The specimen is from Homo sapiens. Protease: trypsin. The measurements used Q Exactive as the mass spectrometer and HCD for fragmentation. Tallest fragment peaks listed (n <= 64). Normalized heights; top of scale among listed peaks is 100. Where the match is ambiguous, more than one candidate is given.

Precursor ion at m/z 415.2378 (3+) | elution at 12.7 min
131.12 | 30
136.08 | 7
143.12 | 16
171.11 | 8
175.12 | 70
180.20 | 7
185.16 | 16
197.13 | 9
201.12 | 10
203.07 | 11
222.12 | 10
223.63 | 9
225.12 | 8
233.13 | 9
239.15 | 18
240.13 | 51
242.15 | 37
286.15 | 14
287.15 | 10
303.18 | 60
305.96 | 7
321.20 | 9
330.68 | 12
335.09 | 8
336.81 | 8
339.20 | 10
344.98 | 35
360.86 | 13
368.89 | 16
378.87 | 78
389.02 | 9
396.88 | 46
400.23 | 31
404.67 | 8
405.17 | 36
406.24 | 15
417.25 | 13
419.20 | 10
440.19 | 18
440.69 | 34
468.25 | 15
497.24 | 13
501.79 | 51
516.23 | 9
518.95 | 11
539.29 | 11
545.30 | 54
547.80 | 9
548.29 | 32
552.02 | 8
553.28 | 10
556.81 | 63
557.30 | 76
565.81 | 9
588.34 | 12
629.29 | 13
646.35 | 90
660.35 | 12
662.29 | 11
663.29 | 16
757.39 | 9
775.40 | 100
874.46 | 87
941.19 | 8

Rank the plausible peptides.
LQKVETEIQR, 99%

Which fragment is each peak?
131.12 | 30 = unknown
136.08 | 7 = unknown
143.12 | 16 = unknown
171.11 | 8 = unknown
175.12 | 70 = y1
180.20 | 7 = unknown
185.16 | 16 = unknown
197.13 | 9 = unknown
201.12 | 10 = unknown
203.07 | 11 = unknown
222.12 | 10 = unknown
223.63 | 9 = unknown
225.12 | 8 = b2-NH3
233.13 | 9 = unknown
239.15 | 18 = unknown
240.13 | 51 = unknown
242.15 | 37 = b2
286.15 | 14 = y2-NH3
287.15 | 10 = unknown
303.18 | 60 = y2
305.96 | 7 = unknown
321.20 | 9 = unknown
330.68 | 12 = unknown
335.09 | 8 = unknown
336.81 | 8 = unknown
339.20 | 10 = unknown
344.98 | 35 = unknown
360.86 | 13 = unknown
368.89 | 16 = unknown
378.87 | 78 = unknown
389.02 | 9 = unknown
396.88 | 46 = unknown
400.23 | 31 = unknown
404.67 | 8 = unknown
405.17 | 36 = unknown
406.24 | 15 = unknown
417.25 | 13 = unknown
419.20 | 10 = unknown
440.19 | 18 = unknown
440.69 | 34 = unknown
468.25 | 15 = unknown
497.24 | 13 = unknown
501.79 | 51 = y8^2
516.23 | 9 = unknown
518.95 | 11 = unknown
539.29 | 11 = unknown
545.30 | 54 = y4
547.80 | 9 = unknown
548.29 | 32 = unknown
552.02 | 8 = unknown
553.28 | 10 = unknown
556.81 | 63 = y9-H2O^2
557.30 | 76 = y9-NH3^2
565.81 | 9 = y9^2
588.34 | 12 = unknown
629.29 | 13 = unknown
646.35 | 90 = y5
660.35 | 12 = unknown
662.29 | 11 = unknown
663.29 | 16 = unknown
757.39 | 9 = y6-H2O
775.40 | 100 = y6
874.46 | 87 = y7
941.19 | 8 = unknown

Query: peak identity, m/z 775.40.
m/z: 775.40 | Ion: y6 | Description: the last 6 residues (ETEIQR), charge 1+